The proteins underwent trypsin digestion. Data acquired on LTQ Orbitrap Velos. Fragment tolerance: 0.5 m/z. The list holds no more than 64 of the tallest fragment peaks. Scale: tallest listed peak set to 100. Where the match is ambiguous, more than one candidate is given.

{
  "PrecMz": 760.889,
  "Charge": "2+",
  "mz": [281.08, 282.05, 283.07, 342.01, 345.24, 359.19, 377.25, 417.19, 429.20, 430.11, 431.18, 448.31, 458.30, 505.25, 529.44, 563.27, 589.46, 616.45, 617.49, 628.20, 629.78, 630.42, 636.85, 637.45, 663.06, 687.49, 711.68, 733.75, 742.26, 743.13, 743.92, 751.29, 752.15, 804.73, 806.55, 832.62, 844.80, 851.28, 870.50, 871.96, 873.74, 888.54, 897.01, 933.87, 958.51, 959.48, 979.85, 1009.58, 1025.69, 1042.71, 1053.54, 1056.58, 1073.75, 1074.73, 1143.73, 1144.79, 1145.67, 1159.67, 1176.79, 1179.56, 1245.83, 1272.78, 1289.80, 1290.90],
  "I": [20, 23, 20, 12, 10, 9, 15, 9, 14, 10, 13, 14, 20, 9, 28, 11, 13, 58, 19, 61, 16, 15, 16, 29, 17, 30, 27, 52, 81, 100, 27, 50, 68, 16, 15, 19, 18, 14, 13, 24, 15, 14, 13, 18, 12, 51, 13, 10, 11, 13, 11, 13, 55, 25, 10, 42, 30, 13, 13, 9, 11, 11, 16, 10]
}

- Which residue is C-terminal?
  R, that is, arginine.

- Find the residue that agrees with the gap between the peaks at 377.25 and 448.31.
  gap=71.06; residue=alanine (A); residue mass=71.04

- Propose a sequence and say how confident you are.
  - FTQANS[Formyl]EVSALLGR, 85%

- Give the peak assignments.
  {"y3": 345.24, "b3-H2O": 359.19, "b3": 377.25, "b4-NH3": 431.18, "b4": 448.31, "y4": 458.30, "y5": 529.44, "y6": 616.45, "y6 isotope": 617.49, "y13++": 687.49, "parent-H2O++": 752.15, "b7": 806.55, "y8": 844.80, "b8-NH3": 888.54, "y9": 959.48, "y10-NH3": 1056.58, "y10": 1073.75, "y10 isotope": 1074.73, "y11": 1144.79, "y11 isotope": 1145.67, "b11-NH3": 1159.67, "b11": 1176.79, "y12": 1272.78, "b12": 1289.80, "b12 isotope": 1290.90}

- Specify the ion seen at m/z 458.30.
  That's y4 at m/z 458.30, in other words the last 4 residues (LLGR), charge 1+.